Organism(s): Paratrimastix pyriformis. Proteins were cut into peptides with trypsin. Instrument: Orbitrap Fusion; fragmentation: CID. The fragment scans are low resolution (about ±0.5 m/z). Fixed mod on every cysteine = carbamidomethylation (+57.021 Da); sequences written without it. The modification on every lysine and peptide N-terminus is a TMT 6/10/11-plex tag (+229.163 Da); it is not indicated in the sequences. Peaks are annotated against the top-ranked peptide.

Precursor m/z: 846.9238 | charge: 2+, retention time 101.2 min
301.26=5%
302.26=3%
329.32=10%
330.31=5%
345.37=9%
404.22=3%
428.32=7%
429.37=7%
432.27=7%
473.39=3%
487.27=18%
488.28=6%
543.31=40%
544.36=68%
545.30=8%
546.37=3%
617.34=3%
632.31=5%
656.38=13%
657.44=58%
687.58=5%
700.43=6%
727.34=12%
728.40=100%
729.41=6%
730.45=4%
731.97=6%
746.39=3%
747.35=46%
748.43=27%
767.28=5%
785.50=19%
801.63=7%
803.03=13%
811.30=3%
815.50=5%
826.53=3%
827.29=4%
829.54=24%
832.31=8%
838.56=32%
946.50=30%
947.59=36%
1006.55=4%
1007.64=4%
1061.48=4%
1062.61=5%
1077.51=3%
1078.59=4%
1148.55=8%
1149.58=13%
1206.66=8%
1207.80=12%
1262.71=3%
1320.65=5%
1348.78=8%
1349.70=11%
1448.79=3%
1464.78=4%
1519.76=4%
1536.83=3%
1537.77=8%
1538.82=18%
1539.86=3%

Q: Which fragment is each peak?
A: 487.27 = y4; 687.58 = y6 +AE; 946.50 = y8 +VC; 1061.48 = y9 +D; 1148.55 = y10 +S; 1348.78 = y12 +SL; 345.37 = b1 +D; 432.27 = b2 +S; 632.31 = b4 +LS; 747.35 = b5 +D; 1006.55 = b7 +VC; 1077.51 = b8 +A; 1206.66 = b9 +E; 404.22 = a2; 488.28 = y4 iso1; 748.43 = b5 iso1

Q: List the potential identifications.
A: DSLSDVCAELQAR
Estimated confidence: confident, 99%

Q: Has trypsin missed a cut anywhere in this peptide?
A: There are none.

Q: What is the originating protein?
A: HECT E3 ubiquitin ligase (PAPYR_1323, A0ABQ8UTH5), residues 4467 to 4479.

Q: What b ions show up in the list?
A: b1, b2, b4, b5, b7, b8 and b9.